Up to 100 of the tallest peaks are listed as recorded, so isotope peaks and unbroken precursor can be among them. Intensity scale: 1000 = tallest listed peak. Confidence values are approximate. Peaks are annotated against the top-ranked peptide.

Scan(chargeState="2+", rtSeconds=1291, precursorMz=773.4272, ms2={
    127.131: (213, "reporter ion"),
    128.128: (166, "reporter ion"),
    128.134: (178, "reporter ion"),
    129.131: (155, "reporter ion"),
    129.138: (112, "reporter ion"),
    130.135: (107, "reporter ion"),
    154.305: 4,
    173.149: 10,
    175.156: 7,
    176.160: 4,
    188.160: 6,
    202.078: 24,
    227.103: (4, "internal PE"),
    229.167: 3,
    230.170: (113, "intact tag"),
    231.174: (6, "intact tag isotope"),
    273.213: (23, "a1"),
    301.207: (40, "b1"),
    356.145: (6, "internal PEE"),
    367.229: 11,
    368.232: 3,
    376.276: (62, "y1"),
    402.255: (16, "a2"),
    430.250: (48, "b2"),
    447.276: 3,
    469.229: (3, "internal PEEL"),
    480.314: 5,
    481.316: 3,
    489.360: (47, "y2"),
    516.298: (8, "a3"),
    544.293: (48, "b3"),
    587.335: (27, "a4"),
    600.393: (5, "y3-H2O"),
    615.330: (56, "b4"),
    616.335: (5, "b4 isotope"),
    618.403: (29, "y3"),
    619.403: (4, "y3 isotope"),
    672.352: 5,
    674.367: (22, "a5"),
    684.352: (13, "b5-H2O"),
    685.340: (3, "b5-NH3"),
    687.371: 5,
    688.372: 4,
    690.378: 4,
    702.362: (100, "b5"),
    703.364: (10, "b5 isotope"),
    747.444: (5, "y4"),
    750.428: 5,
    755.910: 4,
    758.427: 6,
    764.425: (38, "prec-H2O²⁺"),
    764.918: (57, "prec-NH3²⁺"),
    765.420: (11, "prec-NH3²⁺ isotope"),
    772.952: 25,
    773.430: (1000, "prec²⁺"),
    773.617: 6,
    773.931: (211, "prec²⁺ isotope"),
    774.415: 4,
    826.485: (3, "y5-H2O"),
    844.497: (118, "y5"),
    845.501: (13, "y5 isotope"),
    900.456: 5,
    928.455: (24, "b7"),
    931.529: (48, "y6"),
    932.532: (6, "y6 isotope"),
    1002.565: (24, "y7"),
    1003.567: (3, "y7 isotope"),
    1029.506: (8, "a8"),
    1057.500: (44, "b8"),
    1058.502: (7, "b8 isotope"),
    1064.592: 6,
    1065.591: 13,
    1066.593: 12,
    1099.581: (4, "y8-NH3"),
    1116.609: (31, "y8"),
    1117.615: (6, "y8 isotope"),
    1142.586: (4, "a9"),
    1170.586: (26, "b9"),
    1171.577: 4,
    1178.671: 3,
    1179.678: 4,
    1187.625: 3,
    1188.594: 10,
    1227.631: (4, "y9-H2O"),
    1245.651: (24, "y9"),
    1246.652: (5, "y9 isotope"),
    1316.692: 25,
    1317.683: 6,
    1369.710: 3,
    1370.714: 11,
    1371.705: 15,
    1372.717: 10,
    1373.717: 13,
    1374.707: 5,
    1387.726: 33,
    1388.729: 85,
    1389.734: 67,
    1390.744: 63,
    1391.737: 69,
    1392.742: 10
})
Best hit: (tmt)-AENASPEELK(tmt)
Match confidence: 99%
Modifications: a TMT 6/10/11-plex tag on the N-terminus and a TMT 6/10/11-plex tag on K10
Calculated mass: 1544.8452 Da
Precursor error: -3.4 ppm
Intensity explained: 84%
Bond coverage: 9 of 9
Source protein: (4Fe-4S)-binding protein (EU348_15310, A0A411DQ67)
Stretches of unproven order: none

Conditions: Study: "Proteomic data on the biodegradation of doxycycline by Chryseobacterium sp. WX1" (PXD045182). Sample from Chryseobacterium sp. P567. Sample details: strain: WX1; material: cells; time: 24 h; medium: doxycycline degradation medium. The protease here was trypsin. Setup: Orbitrap Exploris 480, HCD.